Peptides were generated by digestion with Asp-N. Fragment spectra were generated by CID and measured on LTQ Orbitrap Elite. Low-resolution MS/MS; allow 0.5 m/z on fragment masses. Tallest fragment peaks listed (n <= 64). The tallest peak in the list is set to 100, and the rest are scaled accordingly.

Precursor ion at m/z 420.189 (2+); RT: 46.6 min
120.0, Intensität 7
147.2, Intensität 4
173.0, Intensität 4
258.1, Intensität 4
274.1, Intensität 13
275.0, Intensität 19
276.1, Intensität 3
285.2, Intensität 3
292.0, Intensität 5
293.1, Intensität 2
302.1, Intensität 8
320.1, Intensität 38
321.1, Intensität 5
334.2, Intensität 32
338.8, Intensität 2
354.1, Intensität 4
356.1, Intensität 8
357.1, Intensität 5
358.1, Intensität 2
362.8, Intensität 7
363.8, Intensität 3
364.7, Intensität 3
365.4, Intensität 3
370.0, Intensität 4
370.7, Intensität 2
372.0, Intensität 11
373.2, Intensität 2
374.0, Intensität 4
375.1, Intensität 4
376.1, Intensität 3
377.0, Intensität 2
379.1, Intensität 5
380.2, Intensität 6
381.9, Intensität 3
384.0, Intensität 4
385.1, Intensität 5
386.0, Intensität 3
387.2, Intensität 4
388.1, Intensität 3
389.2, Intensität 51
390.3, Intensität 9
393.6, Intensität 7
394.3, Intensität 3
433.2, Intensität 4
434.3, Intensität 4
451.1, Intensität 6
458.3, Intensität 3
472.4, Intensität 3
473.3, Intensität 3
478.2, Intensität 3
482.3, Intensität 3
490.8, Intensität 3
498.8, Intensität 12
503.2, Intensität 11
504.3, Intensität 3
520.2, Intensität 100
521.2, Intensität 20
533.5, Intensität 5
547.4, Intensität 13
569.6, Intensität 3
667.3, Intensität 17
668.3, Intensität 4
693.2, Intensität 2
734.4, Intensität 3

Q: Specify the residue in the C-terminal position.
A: That is lysine (K).

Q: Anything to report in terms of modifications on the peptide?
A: No reportable modification.

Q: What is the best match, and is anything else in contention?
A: DGFMNQK
Match confidence: confident, 99%

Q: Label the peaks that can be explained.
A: 147.2 y_1; 275.0 y_2; 389.2 y_3; 520.2 y_4; 667.3 y_5; 334.2 y_5^2; 173.0 b_2; 320.1 b_3; 451.1 b_4; 693.2 b_6; 258.1 y_2-17; 503.2 y_4-17; 302.1 b_3-18; 433.2 b_4-18; 292.0 a_3; 120.0 Imm-F; 390.3 y_3 isotope; 504.3 y_4-17 isotope; 521.2 y_4 isotope; 668.3 y_5 isotope

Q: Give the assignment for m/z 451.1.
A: The ion at m/z 451.1 is b_4, corresponding to the first 4 residues (DGFM), charge 1+.

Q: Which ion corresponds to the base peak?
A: What appears at m/z 520.2 is y_4, namely the last 4 residues (MNQK), charge 1+.